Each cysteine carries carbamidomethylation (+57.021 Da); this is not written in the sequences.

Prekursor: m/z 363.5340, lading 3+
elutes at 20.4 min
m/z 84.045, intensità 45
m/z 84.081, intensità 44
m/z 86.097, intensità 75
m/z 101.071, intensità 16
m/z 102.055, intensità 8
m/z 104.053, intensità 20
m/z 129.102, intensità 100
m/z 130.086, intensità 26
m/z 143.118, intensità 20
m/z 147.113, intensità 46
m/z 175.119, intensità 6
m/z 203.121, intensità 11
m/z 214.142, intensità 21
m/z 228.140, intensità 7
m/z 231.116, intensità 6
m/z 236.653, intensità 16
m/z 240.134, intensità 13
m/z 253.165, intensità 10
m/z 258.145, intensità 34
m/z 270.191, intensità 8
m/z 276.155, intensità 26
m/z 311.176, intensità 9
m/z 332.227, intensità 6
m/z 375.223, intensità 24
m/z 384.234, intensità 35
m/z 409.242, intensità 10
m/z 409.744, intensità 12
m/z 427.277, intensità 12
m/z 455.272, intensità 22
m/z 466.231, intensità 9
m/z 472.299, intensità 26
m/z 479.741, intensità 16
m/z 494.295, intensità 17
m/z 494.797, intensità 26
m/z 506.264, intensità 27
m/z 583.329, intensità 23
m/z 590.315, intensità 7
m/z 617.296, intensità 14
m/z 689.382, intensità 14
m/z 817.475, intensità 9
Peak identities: 129.102 -> y(1)-H2O, 86.097 -> immonium L/I, 147.113 -> y(1), 84.045 -> immonium E-H2O, 84.081 -> immonium K-NH3, 384.234 -> b(3), 258.145 -> y(2)-H2O, 506.264 -> y(4), 276.155 -> y(2), 130.086 -> y(1)-NH3, 375.223 -> y(3), 583.329 -> b(5), 455.272 -> b(4), 104.053 -> immonium M, 101.071 -> immonium Q, 479.741 -> y(8)-NH3(2+), 617.296 -> y(5)-NH3, 427.277 -> a(4), 203.121 -> internal MV-CO, 253.165 -> b(2)-NH3, 102.055 -> immonium E, 270.191 -> b(2), 228.140 -> b(4)(2+), 231.116 -> internal MV
Best candidate: IRNAQMVEK (99%)
Mods: none | Formula: C45H81N15O14S | Calculated monoisotopic mass: 1087.5808 Da | Share of listed intensity explained: 75% | Precursor neutral mass: 1087.580 Da | Order not shown by the fragments: I1-R2
Probable co-eluting peptide: VGIKVEEGKK, 3+, precursor 362.89. Ions: 332.227 -> y(3), 590.315 -> y(5), 689.382 -> y(6), 817.475 -> y(7)

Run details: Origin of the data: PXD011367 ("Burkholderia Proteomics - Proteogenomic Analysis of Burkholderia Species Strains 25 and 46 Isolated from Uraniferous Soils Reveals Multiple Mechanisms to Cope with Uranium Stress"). Derived from Burkholderia sp. H5.7(2011). The sample: strain: SRS-46; genome: SAMN08567954; material: cells; treatment: uranyl nitrate; dose: 1000 µM uranium; time: 1 day; medium: 4 M medium with 0.04% yeast extract. The proteins were cleaved with trypsin. Which instrument? Q Exactive.